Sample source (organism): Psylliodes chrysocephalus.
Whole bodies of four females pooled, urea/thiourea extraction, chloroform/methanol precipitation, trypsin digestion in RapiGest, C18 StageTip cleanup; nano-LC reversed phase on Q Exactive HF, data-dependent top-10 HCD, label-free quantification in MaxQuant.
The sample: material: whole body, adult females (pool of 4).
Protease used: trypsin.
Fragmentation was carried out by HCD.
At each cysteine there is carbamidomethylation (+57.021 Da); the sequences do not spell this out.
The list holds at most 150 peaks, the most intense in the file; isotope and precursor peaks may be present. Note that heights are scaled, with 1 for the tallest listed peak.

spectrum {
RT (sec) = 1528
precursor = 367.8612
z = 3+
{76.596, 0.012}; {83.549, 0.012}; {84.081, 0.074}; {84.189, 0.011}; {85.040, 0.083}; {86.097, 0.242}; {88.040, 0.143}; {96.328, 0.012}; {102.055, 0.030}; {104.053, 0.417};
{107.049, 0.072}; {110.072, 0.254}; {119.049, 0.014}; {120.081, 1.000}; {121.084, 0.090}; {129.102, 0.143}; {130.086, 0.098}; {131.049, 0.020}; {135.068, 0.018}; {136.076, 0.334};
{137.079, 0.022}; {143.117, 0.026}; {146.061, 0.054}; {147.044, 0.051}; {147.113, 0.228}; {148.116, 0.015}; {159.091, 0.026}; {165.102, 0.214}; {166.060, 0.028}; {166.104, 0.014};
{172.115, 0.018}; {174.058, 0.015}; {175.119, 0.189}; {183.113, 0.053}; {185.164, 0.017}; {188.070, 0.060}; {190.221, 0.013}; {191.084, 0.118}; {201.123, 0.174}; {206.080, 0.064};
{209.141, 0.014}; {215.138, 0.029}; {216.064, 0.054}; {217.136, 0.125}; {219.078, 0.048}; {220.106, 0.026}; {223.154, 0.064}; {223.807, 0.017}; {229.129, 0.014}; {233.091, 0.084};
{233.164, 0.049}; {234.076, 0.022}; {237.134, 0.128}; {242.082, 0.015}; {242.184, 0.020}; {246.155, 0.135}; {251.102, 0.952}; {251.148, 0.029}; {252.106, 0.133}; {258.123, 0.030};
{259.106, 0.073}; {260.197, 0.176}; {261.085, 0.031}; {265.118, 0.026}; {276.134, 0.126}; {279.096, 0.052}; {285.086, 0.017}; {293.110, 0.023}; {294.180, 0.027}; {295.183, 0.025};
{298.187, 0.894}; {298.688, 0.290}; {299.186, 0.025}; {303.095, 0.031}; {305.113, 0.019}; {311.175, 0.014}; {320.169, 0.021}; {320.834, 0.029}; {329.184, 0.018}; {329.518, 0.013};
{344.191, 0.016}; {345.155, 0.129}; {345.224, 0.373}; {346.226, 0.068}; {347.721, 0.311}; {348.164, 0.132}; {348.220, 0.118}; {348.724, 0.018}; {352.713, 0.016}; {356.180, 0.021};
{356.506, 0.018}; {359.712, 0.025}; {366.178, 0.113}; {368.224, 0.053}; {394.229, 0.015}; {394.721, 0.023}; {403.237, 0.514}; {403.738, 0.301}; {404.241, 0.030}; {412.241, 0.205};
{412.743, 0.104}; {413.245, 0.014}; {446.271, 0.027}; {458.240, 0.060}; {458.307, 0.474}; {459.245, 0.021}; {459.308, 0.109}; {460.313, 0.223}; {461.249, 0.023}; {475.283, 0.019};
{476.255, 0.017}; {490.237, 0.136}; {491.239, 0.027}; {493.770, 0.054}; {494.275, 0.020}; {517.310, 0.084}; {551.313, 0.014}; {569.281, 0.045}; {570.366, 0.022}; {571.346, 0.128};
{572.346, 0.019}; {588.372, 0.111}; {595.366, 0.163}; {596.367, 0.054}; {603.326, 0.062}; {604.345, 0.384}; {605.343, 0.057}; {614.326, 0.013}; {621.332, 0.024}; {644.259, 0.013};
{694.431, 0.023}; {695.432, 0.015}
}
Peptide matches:
  DYEVHIVAR (confidence 99%)
Modifications: none | Elemental formula: C49H76N14O15 | Monoisotopic mass: 1100.5615 Da | Bonds covered: 8 of 8 | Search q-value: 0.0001 | Protein: Vitellogenin (PSYICH_LOCUS4159, A0A9P0GA57) | Residues: 1259-1267 | Measured neutral mass: 1100.562 Da | Stretches of unproven order: none
Explained peaks: immonium L/I 86.097, a1 88.040, immonium E 102.055, immonium H 110.072, immonium Y 136.076, immonium Y iso1 137.079, y1 175.119, int. VH-CO 209.141, int. HI-CO 223.154, y2-NH3 229.129, int. VH 237.134, y2 246.155, a2 251.102, int. HI 251.148, a2 iso1 252.106, b2-H2O 261.085, int. YE-CO 265.118, b2 279.096, int. YE 293.110, y5^2 298.187, y5^2 iso1 298.688, y8^3 329.518, y3 345.224, y3 iso1 346.226, y6^2 347.721, int. EVH-H2O 348.164, y6^2 iso1 348.220, y6^2 iso2 348.724, int. EVH 366.178, y7-H2O^2 403.237, y7-H2O^2 iso1 403.738, y7-H2O^2 iso2 404.241, y7^2 412.241, y7^2 iso1 412.743, y7^2 iso2 413.245, y4 458.307, y4 iso1 459.308, y8^2 493.770, y8^2 iso1 494.275, y5 595.366, y5 iso1 596.367, b5 644.259, y6 694.431, y6 iso1 695.432